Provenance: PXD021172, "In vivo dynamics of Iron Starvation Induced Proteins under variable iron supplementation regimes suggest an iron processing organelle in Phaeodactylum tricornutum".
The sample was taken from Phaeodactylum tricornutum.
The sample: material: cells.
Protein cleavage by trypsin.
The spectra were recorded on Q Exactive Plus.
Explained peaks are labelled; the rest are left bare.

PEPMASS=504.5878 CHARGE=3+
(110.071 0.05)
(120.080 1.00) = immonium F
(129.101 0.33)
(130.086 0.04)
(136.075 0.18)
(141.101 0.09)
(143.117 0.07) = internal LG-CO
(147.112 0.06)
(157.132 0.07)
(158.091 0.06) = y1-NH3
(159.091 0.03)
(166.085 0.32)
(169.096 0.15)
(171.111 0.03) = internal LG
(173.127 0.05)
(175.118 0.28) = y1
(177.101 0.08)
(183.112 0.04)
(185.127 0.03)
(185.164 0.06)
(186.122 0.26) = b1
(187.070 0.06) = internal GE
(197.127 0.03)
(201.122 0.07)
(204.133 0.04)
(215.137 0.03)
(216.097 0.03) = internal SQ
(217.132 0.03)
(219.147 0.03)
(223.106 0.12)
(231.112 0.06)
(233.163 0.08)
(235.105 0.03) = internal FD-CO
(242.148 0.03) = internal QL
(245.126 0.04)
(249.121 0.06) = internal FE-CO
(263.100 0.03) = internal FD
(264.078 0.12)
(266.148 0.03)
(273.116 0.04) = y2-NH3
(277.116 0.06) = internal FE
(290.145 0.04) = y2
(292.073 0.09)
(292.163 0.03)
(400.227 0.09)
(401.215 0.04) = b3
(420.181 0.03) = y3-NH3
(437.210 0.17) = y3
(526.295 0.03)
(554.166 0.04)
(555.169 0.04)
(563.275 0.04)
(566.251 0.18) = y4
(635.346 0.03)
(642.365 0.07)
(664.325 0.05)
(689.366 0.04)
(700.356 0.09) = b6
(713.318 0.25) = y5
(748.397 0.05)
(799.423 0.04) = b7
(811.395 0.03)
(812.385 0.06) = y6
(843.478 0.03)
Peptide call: [+57.0215]-KSQLGEVFEFDR - 60%; else K[+57.0215]SQLGEVFEFDR - 15%; else KSQLGE[+57.0215]VFEFDR - 5%
These differ only in where the modification sits.